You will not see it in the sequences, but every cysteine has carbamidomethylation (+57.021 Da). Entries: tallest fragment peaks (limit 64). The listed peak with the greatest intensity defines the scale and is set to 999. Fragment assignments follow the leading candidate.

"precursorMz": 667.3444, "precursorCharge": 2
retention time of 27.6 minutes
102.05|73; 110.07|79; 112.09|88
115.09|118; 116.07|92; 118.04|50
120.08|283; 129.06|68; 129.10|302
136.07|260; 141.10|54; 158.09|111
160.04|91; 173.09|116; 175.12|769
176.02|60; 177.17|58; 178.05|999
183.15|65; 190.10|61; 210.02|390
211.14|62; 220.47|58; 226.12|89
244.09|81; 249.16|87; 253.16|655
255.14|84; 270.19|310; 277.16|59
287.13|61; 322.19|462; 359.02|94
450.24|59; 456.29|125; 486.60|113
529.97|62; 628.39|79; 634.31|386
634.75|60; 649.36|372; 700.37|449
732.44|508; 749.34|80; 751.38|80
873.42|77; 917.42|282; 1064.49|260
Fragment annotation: 102.05 -> E immonium | 112.09 -> R-NH3 immonium | 120.08 -> F immonium | 158.09 -> y1-NH3 | 175.12 -> y1 | 253.16 -> b2-NH3 | 270.19 -> b2 | 287.13 -> y2-NH3 | 634.31 -> y6 | 700.37 -> b6 | 749.34 -> y7 | 917.42 -> y9 | 1064.49 -> y10
Candidate: LRFPADTTGAER (90%)
Modified residues: none | Molecular formula: C57H92N18O19 | Monoisotopic mass: 1332.6786 Da | Precursor error: -3.3 ppm | Backbone bonds with an ion: 5 of 11 | Source protein: ABC transporter ATP-binding protein (SCO1806, Q9AJX1) | Residues: 408-419 | Residues whose order the peaks leave open: L1-R2, P4-A5, T7-E11

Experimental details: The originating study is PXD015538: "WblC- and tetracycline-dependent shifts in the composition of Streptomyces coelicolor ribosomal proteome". Source species: Streptomyces coelicolor A3(2). Experimental condition: strain: A3(2); material: 70S ribosome fraction; genotype: wild type; treatment: untreated. Protease: trypsin. Instrument = Q Exactive; fragmentation = HCD.